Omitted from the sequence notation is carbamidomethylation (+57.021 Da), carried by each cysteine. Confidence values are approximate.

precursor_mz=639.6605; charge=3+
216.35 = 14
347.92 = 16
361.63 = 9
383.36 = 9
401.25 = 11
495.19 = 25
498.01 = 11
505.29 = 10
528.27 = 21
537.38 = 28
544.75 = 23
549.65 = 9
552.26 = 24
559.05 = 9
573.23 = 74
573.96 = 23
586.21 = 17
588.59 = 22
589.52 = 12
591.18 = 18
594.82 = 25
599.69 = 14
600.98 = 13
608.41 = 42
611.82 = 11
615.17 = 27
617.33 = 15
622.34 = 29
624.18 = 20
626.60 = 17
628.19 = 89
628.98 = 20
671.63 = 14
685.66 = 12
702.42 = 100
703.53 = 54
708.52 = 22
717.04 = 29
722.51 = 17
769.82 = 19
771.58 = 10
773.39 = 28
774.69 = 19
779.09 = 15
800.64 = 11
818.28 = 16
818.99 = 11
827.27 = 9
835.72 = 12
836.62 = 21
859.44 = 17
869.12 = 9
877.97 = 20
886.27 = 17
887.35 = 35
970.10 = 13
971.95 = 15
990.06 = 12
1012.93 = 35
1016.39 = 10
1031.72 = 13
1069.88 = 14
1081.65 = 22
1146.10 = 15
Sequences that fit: {"VKEQGEEETNANNLITK": 0.99}
Calculated monoisotopic mass: 1915.9487 Da; Precursor error: +5.7 ppm; Intensity explained: 32%; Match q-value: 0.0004; Protein: Ferritin (ftn, A0A136WFG9); Residues: 124-140; Protein's organism: Anaerotignum neopropionicum; Termini: one end was not made by the enzyme
Matched peaks:
* 573.23 = b10^2
* 608.41 = b11^2
* 624.18 = y11^2
* 702.42 = y6
* 703.53 = y6 M+1
* 717.04 = y13^2
* 722.51 = b13^2
* 773.39 = y7
* 779.09 = b14^2
* 835.72 = b15^2
* 886.27 = b16^2
* 887.35 = y8

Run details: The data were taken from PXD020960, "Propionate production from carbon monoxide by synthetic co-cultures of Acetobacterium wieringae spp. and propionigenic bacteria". Organisms in this study: Acetobacterium wieringae and Anaerotignum neopropionicum DSM 3847. Sample conditions: strain: Acetobacterium wieringae strain JM + Anaerotignum neopropionicum DSM 3847; material: cell pellet; treatment: carbon monoxide with 20 mM acetate; medium: basal medium with 1 mM formate, 0.1 g/L yeast extract, 20 mM acetate, CO/N2/CO2 (50:30:20) headspace; time: day 15; extract: SDS lysate, in-gel trypsin digest; fraction: gel slice 4. Proteolytic enzyme: trypsin. Fragment spectra were generated by CID and measured on LTQ Orbitrap. The fragment scans are low resolution (about ±0.5 m/z).